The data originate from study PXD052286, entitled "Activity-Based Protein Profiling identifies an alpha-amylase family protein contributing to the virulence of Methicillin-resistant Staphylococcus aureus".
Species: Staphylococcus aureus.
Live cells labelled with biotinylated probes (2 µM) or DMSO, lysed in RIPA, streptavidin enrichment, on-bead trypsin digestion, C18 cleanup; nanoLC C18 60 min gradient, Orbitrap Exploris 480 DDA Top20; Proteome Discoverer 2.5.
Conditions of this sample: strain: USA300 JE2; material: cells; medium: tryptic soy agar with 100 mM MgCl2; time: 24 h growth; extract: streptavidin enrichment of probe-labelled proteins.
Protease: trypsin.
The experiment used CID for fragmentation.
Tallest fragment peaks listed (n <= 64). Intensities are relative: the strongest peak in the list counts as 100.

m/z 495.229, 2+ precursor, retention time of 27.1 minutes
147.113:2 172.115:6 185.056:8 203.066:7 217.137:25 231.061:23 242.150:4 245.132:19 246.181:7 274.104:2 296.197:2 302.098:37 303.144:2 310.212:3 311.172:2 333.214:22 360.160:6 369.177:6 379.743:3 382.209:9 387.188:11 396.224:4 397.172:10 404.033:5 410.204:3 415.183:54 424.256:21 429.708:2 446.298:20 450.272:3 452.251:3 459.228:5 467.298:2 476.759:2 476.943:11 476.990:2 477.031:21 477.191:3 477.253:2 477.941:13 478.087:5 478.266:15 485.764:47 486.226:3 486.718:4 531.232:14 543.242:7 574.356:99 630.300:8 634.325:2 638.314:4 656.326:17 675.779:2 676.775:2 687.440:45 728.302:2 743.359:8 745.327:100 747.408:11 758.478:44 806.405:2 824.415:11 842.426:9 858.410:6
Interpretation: MIDVNNFH
Match confidence: 98%
Modifications: none; Elemental formula: C43H64N12O13S; Theoretical neutral mass: 988.4437 Da; Intensity explained: 23%; Bonds covered: 5 of 7; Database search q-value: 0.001; Precursor neutral mass: 988.443 Da
Identified fragments: y2 at 303.144, y4 at 531.232, y5 at 630.300, y6 at 745.327, y7 at 858.410, y7²⁺ at 429.708, b2 at 245.132, b3 at 360.160, b4 at 459.228, y6-NH3 at 728.302, a2 at 217.137, precursor-H2O²⁺ at 486.226, precursor-NH3²⁺ at 486.718